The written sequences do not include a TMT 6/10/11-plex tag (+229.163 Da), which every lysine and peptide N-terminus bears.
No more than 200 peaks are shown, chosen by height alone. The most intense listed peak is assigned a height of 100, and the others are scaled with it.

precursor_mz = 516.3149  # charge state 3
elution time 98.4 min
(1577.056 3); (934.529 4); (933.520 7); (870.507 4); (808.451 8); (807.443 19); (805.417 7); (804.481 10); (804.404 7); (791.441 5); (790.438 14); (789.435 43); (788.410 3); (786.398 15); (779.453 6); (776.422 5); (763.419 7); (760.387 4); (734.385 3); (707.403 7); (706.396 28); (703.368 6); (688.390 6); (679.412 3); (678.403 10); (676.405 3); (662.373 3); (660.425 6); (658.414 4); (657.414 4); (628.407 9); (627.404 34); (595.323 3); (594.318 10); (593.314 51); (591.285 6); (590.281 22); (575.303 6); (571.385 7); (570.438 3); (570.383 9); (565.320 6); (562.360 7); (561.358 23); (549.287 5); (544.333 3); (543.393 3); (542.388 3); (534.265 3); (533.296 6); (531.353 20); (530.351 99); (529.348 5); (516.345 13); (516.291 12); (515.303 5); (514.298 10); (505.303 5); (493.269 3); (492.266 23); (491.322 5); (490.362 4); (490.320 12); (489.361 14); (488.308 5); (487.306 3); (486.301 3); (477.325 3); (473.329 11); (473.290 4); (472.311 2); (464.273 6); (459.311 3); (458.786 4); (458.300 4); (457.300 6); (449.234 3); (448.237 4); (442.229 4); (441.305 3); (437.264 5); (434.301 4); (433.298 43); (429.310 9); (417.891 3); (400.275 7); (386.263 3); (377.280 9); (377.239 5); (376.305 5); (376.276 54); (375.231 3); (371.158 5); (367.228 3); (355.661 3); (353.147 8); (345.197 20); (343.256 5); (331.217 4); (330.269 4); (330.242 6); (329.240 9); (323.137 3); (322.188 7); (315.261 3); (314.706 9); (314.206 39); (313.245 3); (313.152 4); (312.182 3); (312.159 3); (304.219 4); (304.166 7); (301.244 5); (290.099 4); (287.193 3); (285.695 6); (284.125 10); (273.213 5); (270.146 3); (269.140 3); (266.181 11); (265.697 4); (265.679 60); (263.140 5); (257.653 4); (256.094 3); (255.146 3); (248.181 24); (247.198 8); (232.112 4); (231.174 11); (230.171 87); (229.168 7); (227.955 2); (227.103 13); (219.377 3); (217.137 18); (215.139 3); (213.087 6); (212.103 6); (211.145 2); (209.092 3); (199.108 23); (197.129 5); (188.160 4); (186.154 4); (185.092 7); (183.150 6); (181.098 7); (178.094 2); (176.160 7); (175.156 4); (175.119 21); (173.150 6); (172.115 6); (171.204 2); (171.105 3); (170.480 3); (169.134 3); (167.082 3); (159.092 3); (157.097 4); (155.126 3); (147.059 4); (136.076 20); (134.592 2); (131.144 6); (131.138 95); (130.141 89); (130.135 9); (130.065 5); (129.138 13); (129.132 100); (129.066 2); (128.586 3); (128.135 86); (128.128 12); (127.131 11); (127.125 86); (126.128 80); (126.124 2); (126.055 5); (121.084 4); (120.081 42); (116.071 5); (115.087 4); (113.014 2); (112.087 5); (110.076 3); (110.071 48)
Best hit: DFTLTLPPGK
Est. probability: 0.99
Theoretical neutral mass: 1545.9172 Da; Precursor mass error: +3.6 ppm; Matched intensity: 63%; Cleavages seen: 9 of 9; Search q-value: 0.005; Protein's organism: Homo sapiens
Annotation: reporter = 129.132, y3 = 530.351, reporter = 131.138, reporter = 130.141, whole tag = 230.171, reporter = 128.135, reporter = 127.125, reporter = 126.128, y3++ = 265.679, y1 = 376.276, b3 = 593.314, y2 = 433.298, b5-H2O = 789.435, imm(F) = 120.081, y4++ = 314.206, y4 = 627.404, b4 = 706.396, b2 = 492.266, b1 = 345.197, y3 M+1 = 531.353, b5 = 807.443, b5-H2O M+1 = 790.438, reporter = 129.138, reporter = 128.128, reporter = 127.131, y3++ M+1 = 266.181, whole tag M+1 = 231.174, a4 = 678.403, b3 M+1 = 594.318, y4++ M+1 = 314.706, reporter = 130.135, y1 M+1 = 377.280, y4 M+1 = 628.407, b5 M+1 = 808.451, b4 M+1 = 707.403, a3 = 565.320, b3-H2O = 575.303, b4-H2O = 688.390, a2 = 464.273, a5 = 779.453, internal LP-CO = 183.150, reporter = 131.144, b5-H2O M+2 = 791.441, internal TL-H2O = 197.129, y2 M+1 = 434.301, imm(F) M+1 = 121.084, b2 M+1 = 493.269, internal TL = 215.139, a4 M+1 = 679.412, b3 M+2 = 595.323, internal LP = 211.145, reporter = 126.124

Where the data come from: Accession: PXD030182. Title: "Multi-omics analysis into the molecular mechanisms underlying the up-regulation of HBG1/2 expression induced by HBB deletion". The sample derives from Homo sapiens. FASP trypsin digestion, 6-plex TMT labelling, HPLC peptide fractionation, TiO2 phosphopeptide enrichment; nano-LC (EASY-nLC 1000) C18 gradient with formic acid/acetonitrile, Orbitrap Exploris 480, DDA top-15 HCD. Conditions of this sample: strain: HUDEP2; material: cells; mixed conditions: wild type and HBB knockout. The digestion used trypsin. The experiment used HCD for fragmentation.